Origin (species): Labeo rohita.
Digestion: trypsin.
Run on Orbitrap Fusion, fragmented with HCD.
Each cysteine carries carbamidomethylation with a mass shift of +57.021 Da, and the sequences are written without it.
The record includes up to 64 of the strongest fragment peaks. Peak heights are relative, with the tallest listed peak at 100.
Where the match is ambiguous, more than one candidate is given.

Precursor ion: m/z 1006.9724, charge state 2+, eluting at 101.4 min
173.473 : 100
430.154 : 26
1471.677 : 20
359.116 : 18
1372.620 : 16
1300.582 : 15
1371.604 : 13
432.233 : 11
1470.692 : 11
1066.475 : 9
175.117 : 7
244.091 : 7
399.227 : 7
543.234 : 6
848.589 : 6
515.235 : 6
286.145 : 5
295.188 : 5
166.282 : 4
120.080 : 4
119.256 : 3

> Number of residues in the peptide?
Length: 17 residues.

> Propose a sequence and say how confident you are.
  DQDAIVASFDQLYDAWR (near certain, 99%)

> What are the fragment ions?
120.080 (F immonium), 175.117 (y1), 244.091 (b2), 359.116 (b3), 430.154 (b4), 432.233 (y3), 543.234 (b5), 1066.475 (y8), 1300.582 (y10), 1371.604 (y11), 1470.692 (y12)

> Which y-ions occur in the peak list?
y1, y3, y8, y10, y11 and y12.